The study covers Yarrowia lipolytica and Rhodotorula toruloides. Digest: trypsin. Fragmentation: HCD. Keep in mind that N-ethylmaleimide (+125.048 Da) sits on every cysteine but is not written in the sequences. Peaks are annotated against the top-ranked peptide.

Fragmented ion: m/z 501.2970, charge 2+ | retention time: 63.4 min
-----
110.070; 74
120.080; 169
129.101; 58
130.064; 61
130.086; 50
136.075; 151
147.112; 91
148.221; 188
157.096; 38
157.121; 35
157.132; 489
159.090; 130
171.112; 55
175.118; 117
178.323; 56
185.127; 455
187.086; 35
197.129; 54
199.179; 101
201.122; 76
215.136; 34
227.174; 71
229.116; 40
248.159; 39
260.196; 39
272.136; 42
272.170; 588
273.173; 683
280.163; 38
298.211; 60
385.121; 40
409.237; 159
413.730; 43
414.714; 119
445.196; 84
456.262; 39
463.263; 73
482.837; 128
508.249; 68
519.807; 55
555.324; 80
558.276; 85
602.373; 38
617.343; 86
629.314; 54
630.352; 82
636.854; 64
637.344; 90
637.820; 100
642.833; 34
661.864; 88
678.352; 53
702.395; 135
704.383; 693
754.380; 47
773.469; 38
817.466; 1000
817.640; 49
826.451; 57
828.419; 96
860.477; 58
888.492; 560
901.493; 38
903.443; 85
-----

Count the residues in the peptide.
Peptide length = 9 residues.

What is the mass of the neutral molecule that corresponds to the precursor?
Take the m/z, subtract 1.00728, multiply what remains by 2, and you get 1000.579 Da.

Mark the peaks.
y(1) +K = 147.112 | y(2) +L = 260.196 | y(5) +DEL = 617.343 | y(6) +S = 704.383 | y(7) +I = 817.466 | y(7)++ = 409.237 | y(8) +A = 888.492 | b(2) +LA = 185.127 | b(3) +I = 298.211 | b(6) +SDE = 629.314 | y(1)-H2O = 129.101 | y(1)-NH3 = 130.086 | a(2) = 157.132 | int(LL-CO) = 199.179 | int(IS) = 201.122 | int(LL) = 227.174

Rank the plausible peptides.
LAISDELLK - very high

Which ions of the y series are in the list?
y1, y2, y5, y6, y7 and y8.

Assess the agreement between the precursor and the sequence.
The error is -1.0 ppm relative to the theoretical m/z of 501.2975.

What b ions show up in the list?
b2, b3 and b6.

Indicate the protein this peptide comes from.
RHTO0S05e09714g1_1 (RHTO0S_05e09714g, A0A061ATQ5, Rhodotorula toruloides), residues 414 to 422 (other genes whose proteins hold it: 2).